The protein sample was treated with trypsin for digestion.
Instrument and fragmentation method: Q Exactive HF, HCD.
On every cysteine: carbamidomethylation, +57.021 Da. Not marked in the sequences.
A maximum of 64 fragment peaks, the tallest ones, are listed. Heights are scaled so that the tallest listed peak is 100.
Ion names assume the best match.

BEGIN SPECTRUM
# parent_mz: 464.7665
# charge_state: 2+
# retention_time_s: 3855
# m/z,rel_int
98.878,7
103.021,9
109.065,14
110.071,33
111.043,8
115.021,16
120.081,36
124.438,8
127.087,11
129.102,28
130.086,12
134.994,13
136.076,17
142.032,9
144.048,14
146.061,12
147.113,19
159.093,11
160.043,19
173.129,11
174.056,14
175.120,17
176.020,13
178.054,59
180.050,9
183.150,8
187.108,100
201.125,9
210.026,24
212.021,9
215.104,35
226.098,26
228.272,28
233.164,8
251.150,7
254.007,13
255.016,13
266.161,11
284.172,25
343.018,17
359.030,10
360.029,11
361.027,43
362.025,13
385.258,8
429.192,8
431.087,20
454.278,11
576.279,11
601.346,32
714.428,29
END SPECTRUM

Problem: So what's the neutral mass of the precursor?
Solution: M = (m/z − 1.00728) × 2 = 927.518 Da.

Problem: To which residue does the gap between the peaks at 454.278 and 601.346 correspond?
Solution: With a residue mass of 147.068, phenylalanine (F) matches the gap of 147.068.

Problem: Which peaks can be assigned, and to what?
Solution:
H immonium	110.071
F immonium	120.081
y1-H2O	129.102
y1-NH3	130.086
y1	147.113
a2	187.108
b2	215.104
y2-H2O	266.161
y2	284.172
y4	454.278
y5	601.346
y6	714.428

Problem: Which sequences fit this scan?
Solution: DVLFGIHK, probability 98%

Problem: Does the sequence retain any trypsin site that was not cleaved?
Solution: None were missed.

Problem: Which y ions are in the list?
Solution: y1, y2, y4, y5 and y6.

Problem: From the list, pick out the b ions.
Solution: b2.